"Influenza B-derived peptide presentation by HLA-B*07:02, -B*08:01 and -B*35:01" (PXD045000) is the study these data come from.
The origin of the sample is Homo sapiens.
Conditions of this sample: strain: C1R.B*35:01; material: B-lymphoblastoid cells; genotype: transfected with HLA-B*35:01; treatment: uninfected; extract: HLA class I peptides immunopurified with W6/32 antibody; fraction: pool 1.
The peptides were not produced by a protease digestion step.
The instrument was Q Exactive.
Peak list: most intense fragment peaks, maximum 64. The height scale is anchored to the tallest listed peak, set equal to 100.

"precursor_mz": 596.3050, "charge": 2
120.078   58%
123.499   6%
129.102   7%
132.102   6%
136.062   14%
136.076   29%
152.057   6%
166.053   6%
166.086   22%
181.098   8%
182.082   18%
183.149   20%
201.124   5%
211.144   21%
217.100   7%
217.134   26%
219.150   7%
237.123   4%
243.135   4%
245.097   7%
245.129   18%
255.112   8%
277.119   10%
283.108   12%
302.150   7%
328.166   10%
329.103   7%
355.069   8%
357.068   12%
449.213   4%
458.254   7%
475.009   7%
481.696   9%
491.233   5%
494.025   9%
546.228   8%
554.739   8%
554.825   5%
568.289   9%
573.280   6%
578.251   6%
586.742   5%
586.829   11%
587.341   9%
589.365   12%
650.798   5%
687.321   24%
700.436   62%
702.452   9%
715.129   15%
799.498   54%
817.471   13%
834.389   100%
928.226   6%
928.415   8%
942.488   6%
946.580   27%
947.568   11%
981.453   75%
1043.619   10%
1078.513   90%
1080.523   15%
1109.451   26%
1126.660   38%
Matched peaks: y2 302.150, y3 458.254, y4 573.280, y5 687.321, y6 834.389, y7 981.453, y7++ 491.233, y8 1078.513, b2 211.144, a2 183.149
Shortlist:
  LPFFNDRPW (confidence 99%)
Formula: C59H78N14O13; Theoretical neutral mass: 1190.5873 Da; Mass error: +6.8 ppm; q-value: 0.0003; Protein: Laminin subunit gamma-1 (LAMC1, P11047); Protein positions: 320-328; Observed mass: 1190.595 Da; Residues whose order the peaks leave open: P8-W9